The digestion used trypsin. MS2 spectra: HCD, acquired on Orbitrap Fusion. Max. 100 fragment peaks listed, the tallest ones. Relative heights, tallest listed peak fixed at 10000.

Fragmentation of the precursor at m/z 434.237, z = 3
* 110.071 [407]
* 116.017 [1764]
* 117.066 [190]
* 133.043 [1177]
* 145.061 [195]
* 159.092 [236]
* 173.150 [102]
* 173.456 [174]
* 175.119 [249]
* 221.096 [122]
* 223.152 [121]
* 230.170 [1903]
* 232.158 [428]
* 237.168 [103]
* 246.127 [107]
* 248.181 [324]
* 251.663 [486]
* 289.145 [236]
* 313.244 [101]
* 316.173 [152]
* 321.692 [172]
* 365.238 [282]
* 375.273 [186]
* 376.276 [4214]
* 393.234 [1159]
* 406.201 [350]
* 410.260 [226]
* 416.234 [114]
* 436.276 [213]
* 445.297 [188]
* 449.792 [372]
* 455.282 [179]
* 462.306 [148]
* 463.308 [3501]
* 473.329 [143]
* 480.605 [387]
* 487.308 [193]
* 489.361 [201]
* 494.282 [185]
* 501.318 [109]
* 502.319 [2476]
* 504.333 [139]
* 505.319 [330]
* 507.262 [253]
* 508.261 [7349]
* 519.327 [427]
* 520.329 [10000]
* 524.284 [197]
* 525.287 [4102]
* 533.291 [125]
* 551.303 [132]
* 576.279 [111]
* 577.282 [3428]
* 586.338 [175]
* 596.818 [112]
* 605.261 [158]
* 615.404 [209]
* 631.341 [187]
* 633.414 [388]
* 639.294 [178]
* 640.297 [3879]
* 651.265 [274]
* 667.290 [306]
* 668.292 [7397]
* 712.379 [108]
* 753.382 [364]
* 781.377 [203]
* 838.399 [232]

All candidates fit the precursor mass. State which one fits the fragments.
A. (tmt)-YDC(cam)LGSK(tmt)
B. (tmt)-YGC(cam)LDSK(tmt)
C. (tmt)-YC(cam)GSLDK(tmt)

A

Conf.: 99%
Peak labels: int(GS-CO) 117.07, C(cam) immonium 133.04, int(GS) 145.06, y2-H2O^2+ 223.15, tag ion 230.17, y2^2+ 232.16, y3-H2O^2+ 251.66, a1 365.24, y1 376.28, b1 393.23, y2-H2O 445.30, y2 463.31, y3-H2O 502.32, b2 508.26, y3 520.33, y4-H2O 615.40, y4 633.41, a3 640.30, b3 668.29, a4 753.38, b4 781.38, b5 838.40